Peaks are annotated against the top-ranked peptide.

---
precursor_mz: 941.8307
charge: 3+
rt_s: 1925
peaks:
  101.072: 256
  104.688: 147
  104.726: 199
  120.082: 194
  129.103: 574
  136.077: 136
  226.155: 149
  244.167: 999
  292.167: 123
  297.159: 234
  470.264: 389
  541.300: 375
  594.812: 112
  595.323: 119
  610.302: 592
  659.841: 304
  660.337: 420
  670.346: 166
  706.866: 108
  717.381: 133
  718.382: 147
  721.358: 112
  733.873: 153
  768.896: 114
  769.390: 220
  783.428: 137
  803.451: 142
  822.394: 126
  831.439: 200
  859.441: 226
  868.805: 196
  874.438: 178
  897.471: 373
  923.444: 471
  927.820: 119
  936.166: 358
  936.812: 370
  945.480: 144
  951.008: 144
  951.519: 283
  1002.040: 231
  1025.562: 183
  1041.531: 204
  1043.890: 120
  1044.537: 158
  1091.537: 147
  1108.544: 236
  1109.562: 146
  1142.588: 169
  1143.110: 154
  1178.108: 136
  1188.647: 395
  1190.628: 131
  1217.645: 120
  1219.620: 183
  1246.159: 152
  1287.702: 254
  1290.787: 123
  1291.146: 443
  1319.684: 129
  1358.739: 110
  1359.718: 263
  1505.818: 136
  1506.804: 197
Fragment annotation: 101.072 is imm(Q), 120.082 is imm(F), 129.103 is y1-H2O, 136.077 is imm(Y), 226.155 is y2-H2O, 244.167 is y2, 292.167 is internal-YK, 297.159 is internal-PAQ, 470.264 is y4, 541.300 is y5, 594.812 is y10++, 610.302 is b12++, 659.841 is b13++, 660.337 is b13++ iso1, 670.346 is y6, 721.358 is b7, 768.896 is b15++, 783.428 is y7, 822.394 is b8, 897.471 is y8, 923.444 is b9, 936.166 is parent-NH3+++, 951.008 is y17++, 1025.562 is y9, 1091.537 is b11, 1109.562 is y20++, 1188.647 is y10, 1287.702 is y11, 1358.739 is y12, 1505.818 is y13
Plausible peptides:
- YGLGSKDTTPAQVFAVYKNLEAPEPK (confident)
Elemental formula: C129H199N31O40 | Monoisotopic mass: 2822.4491 Da | Matched intensity: 57% | Bonds covered: 17 of 25 | Protein match: Pyruvate:ferredoxin oxidoreductase (DEACI_1060, A0A8S0XVN2) | Residues: 362-387

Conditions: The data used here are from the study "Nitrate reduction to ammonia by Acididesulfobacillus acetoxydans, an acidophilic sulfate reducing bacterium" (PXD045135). Organism: Acididesulfobacillus acetoxydans. Experimental condition: strain: DSM 29876; material: cells; medium: anoxic basal medium with glycerol and yeast extract; time: mid-exponential phase; treatment: sulfate as electron acceptor (20 mM sulfate). Proteolysis was carried out with trypsin. Spectra from Orbitrap Exploris 480, fragmentation method HCD.